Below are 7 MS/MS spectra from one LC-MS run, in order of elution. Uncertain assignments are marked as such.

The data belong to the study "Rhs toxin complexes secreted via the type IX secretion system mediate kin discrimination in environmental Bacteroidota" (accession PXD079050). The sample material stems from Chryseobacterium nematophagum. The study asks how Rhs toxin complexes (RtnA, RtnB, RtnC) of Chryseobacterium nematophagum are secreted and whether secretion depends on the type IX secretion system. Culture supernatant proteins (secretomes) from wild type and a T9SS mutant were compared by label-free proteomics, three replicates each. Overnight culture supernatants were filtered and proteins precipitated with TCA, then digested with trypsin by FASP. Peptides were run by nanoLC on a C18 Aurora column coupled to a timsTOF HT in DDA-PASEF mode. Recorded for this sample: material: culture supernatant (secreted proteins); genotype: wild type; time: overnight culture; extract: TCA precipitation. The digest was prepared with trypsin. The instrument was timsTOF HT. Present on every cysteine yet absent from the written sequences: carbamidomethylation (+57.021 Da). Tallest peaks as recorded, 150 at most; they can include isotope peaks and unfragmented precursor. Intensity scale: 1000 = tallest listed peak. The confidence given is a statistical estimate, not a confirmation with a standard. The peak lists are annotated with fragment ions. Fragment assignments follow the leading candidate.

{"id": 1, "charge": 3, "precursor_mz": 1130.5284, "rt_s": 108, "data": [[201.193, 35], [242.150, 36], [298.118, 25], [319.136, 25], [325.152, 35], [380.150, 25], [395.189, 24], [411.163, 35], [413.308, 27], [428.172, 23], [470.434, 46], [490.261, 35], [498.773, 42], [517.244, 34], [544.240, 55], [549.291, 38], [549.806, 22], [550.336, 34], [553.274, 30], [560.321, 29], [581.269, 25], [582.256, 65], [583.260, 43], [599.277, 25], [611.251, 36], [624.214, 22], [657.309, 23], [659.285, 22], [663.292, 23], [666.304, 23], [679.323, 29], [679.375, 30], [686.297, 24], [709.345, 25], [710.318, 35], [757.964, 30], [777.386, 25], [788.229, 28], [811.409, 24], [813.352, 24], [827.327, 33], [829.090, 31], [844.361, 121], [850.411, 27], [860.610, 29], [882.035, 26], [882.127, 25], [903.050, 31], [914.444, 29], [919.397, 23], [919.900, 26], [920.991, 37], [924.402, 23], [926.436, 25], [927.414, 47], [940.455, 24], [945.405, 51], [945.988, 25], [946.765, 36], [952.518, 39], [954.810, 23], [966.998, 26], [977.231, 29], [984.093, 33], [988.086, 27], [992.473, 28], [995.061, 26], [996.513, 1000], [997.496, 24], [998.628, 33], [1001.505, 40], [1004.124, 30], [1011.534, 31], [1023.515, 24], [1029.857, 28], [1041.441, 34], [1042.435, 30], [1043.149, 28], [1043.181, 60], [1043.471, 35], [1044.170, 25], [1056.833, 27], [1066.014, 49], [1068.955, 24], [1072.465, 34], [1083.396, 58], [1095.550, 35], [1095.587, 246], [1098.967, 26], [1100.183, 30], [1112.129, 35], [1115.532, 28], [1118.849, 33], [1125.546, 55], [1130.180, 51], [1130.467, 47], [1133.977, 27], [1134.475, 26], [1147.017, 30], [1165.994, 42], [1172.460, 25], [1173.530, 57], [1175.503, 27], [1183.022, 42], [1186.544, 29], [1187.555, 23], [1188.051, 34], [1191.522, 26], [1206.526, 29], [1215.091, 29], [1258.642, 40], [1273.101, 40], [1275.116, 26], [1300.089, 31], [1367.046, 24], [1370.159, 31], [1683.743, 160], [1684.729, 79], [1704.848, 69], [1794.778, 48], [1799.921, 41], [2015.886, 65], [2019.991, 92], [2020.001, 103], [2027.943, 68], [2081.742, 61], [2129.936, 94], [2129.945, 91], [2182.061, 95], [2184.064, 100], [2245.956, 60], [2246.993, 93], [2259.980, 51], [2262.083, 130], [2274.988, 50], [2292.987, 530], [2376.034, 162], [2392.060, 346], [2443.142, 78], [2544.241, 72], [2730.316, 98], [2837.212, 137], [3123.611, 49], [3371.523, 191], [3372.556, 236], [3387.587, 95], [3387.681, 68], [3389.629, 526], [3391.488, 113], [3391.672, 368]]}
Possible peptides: no peptide assigned
Part of the spectrum fits: ETQNANWTNFYSNIQGFNYVPGYEYVLR [z=3] - 544.24 (b5) | 550.34 (y4) | 679.38 (y5) | 844.36 (b7) | 945.41 (b8) | 996.51 (y8) | 1095.59 (y9) | 1258.64 (y10) | 1683.74 (b14) | 1704.85 (y14) | 2015.89 (b17) | 2129.94 (b18) | 2182.06 (y18) | 2292.99 (b19) | 2392.06 (b20)

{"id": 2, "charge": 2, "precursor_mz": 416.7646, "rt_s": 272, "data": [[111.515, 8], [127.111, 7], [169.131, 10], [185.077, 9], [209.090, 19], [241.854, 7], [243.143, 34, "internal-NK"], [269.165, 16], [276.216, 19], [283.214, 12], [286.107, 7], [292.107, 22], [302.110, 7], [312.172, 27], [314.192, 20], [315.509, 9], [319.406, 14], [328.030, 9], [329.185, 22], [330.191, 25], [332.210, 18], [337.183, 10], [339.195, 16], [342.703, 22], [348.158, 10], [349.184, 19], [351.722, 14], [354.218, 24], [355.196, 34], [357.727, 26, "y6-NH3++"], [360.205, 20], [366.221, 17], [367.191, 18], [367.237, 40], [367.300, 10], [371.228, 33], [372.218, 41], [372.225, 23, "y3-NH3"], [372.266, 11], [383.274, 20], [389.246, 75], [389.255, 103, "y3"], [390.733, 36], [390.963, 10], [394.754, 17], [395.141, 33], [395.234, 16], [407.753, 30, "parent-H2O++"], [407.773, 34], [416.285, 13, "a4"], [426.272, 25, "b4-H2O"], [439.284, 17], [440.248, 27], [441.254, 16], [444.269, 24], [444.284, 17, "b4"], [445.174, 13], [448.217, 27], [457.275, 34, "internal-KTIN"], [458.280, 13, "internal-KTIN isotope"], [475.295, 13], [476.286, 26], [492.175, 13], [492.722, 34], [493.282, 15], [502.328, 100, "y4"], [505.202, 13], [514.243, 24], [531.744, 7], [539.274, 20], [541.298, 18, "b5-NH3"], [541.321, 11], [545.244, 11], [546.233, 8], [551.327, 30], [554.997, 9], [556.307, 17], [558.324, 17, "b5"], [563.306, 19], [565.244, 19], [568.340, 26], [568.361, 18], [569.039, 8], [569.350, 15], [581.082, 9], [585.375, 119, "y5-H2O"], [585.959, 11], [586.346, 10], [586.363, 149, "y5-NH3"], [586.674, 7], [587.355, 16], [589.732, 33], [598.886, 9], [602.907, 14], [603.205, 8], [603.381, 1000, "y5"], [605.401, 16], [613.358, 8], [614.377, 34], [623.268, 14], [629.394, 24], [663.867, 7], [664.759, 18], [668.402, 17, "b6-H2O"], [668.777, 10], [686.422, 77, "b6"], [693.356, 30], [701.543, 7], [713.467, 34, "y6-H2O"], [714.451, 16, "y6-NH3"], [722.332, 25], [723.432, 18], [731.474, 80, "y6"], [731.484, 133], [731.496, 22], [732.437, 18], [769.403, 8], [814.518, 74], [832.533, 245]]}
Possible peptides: {"TKTINKK": "very high, 98%"}
Mass error: -3.8 ppm | Intensity explained: 47%

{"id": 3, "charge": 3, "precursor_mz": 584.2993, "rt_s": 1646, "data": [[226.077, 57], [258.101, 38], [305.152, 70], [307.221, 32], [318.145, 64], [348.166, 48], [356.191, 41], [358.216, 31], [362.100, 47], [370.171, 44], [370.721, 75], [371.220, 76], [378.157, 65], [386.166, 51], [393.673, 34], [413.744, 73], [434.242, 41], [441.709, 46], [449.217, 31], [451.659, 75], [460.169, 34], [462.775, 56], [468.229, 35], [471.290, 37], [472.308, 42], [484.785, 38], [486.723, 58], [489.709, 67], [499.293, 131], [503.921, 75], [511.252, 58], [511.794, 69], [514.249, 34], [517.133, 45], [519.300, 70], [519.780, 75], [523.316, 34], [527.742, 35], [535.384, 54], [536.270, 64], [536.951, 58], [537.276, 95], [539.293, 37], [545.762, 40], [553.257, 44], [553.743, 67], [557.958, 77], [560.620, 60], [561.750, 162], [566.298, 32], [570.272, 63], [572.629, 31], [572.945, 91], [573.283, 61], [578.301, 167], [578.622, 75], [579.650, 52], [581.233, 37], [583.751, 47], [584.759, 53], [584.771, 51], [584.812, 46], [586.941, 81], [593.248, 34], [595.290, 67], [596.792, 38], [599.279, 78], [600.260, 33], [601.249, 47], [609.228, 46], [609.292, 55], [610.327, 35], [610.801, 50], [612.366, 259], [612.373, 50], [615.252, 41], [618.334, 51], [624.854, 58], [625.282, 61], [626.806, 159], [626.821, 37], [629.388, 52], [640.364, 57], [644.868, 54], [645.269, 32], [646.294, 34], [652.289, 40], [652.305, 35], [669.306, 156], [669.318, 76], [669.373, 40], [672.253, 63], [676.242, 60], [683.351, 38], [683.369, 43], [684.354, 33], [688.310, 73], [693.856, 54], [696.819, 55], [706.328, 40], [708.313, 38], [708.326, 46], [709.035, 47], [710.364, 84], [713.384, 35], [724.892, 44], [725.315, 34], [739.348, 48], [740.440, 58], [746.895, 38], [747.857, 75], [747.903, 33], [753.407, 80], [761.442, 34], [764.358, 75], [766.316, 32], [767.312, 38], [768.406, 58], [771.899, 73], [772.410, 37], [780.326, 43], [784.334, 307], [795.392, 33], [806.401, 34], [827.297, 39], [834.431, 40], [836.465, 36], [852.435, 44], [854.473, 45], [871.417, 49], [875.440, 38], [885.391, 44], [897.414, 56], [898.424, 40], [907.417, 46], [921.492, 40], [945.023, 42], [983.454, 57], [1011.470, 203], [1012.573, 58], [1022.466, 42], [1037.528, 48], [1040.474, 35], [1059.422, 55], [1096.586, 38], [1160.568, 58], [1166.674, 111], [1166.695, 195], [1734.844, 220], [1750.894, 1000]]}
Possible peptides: no reliable match

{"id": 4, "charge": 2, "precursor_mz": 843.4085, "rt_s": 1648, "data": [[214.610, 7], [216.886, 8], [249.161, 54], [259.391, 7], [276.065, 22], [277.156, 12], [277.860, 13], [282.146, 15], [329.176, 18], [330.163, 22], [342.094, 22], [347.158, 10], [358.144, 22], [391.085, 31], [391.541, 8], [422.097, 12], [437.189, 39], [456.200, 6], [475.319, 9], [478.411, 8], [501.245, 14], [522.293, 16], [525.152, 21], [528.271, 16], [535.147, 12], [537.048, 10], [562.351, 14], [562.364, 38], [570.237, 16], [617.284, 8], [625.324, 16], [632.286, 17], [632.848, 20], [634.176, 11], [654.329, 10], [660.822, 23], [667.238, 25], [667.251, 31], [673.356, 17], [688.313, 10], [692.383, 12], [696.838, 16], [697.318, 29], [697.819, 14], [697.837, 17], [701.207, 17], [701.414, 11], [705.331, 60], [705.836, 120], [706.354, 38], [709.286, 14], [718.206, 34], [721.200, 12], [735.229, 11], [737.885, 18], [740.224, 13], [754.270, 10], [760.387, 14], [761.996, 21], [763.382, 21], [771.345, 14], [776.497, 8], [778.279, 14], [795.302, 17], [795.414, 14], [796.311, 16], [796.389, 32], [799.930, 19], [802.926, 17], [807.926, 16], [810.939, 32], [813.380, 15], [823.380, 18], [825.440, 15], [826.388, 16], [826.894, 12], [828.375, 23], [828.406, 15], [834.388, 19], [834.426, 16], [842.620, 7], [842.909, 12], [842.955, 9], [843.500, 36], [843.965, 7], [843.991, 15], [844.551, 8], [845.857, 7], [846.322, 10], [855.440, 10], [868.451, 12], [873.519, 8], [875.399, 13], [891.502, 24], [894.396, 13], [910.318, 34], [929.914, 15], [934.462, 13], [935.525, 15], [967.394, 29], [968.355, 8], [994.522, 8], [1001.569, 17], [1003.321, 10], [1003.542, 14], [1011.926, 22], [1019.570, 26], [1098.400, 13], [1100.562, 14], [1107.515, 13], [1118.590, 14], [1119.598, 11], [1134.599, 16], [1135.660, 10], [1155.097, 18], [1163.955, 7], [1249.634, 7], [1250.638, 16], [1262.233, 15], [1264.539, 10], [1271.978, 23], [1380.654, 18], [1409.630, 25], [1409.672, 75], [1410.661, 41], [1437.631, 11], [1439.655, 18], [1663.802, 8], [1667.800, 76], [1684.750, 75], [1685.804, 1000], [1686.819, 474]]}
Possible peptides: unassigned

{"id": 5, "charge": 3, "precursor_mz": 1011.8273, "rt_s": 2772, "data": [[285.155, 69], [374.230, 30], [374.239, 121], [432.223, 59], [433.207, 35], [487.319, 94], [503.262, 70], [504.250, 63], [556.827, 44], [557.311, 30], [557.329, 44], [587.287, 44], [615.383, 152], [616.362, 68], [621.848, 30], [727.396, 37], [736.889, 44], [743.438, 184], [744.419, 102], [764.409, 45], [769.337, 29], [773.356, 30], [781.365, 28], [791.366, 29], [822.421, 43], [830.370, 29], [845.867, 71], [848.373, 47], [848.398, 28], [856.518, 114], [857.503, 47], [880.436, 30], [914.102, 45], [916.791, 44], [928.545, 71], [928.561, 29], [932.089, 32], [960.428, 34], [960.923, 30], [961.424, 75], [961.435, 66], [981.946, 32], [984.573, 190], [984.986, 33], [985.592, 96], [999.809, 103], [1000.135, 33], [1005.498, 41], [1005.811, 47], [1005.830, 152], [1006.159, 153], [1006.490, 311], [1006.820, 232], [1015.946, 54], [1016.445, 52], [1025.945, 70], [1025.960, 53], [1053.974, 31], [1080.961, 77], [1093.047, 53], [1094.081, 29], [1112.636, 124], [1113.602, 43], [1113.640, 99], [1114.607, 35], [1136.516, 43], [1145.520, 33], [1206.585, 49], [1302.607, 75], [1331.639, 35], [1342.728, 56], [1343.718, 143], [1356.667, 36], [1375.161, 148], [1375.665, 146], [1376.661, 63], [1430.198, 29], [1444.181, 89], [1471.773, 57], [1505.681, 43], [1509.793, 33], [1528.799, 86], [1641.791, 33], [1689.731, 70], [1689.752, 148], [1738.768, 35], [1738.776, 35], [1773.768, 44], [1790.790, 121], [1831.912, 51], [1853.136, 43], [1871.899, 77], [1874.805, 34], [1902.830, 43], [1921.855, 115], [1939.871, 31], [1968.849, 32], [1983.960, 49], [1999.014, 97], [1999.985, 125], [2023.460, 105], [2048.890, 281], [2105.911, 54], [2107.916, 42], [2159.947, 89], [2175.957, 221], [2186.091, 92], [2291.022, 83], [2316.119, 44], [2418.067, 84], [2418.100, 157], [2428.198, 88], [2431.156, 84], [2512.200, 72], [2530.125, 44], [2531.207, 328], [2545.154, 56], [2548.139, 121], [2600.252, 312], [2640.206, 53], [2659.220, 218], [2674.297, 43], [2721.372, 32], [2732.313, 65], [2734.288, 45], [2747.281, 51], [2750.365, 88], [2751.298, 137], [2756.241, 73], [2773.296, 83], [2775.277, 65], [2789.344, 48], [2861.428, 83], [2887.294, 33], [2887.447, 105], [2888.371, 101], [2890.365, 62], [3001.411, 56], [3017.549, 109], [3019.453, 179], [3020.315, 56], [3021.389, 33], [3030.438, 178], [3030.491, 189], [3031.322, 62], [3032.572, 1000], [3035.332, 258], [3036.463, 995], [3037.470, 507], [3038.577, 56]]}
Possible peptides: no peptide assigned

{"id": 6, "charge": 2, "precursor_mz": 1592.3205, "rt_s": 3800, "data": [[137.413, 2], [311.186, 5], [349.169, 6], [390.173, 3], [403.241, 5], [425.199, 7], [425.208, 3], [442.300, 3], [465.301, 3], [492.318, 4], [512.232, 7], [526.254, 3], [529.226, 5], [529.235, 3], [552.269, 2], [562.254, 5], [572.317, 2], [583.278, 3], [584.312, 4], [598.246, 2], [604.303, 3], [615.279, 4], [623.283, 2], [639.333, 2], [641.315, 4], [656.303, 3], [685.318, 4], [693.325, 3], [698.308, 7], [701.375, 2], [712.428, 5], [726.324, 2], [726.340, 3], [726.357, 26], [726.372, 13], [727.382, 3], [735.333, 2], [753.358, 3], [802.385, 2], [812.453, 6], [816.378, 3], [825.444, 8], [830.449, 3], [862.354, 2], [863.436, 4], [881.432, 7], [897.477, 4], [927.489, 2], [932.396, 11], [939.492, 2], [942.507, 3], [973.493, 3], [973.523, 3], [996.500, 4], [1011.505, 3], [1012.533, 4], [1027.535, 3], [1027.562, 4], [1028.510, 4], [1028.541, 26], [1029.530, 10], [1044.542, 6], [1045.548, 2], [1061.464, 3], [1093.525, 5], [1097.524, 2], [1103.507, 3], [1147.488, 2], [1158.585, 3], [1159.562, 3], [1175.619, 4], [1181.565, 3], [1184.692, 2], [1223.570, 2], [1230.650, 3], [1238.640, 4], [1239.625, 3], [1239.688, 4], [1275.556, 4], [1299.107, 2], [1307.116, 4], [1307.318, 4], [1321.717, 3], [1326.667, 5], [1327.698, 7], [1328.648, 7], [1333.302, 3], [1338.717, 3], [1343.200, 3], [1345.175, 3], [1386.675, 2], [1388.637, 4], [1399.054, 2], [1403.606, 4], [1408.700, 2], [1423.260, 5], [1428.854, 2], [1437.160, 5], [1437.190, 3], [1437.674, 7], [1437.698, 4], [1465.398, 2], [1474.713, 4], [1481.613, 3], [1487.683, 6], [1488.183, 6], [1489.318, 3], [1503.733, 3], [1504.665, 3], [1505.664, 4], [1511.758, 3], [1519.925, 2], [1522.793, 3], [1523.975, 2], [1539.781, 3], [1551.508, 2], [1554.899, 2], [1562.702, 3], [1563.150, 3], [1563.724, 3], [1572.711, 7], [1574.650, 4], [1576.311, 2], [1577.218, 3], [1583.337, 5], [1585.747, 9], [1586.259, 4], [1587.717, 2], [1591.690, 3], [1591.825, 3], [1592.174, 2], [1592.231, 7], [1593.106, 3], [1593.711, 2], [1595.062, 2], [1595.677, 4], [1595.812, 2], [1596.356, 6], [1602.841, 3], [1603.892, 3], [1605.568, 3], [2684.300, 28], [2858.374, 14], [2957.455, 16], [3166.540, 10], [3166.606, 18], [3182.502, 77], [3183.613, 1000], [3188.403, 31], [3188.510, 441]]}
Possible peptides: none found

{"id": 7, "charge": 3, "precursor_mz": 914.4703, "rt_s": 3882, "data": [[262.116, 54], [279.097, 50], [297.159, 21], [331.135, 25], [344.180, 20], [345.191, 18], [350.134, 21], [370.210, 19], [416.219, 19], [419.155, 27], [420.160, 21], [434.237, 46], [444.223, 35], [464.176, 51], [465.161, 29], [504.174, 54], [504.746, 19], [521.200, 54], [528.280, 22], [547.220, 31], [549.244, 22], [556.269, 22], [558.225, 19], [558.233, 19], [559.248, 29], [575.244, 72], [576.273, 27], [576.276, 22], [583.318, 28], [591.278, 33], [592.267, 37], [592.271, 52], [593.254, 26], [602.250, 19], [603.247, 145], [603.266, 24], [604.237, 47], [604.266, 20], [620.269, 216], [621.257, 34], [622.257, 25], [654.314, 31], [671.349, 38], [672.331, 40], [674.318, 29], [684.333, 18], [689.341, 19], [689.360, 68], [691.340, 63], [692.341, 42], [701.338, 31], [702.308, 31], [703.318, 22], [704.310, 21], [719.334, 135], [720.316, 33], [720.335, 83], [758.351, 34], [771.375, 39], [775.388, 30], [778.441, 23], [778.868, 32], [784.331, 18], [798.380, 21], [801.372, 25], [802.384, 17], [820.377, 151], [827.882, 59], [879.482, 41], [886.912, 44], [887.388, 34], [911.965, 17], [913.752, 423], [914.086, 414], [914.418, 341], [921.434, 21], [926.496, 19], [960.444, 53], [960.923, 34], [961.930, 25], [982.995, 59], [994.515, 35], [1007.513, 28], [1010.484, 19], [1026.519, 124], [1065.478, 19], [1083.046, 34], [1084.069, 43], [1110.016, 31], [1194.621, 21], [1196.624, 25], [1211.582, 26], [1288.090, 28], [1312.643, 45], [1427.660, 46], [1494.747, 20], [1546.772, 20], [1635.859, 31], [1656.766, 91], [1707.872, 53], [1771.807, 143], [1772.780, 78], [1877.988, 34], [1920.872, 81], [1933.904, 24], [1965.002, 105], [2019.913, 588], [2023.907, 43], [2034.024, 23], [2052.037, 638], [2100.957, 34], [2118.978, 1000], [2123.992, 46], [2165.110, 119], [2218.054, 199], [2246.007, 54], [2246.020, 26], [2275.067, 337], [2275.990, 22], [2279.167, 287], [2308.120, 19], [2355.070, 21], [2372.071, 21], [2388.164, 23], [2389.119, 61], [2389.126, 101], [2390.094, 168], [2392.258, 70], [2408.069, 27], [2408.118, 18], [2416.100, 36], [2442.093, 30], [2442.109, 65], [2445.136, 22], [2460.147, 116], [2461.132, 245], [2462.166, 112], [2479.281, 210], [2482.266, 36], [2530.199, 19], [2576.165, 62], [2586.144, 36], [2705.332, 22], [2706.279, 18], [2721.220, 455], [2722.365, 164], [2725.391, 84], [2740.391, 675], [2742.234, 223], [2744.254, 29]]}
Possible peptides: none found
Part of the spectrum fits: YDANGVVTFDTQDTGFVHSSYGMVK [z=3] - 279.10 (b2) | 350.13 (b3) | 464.18 (b4) | 521.20 (b5) | 620.27 (b6) | 719.33 (b7) | 771.38 (y7) | 1211.58 (y11) | 1312.64 (y12) | 1427.66 (y13) | 1656.77 (y15) | 2019.91 (y18) | 2118.98 (y19) | 2218.05 (y20) | 2275.07 (y21) | 2389.12 (y22) | 2460.15 (y23)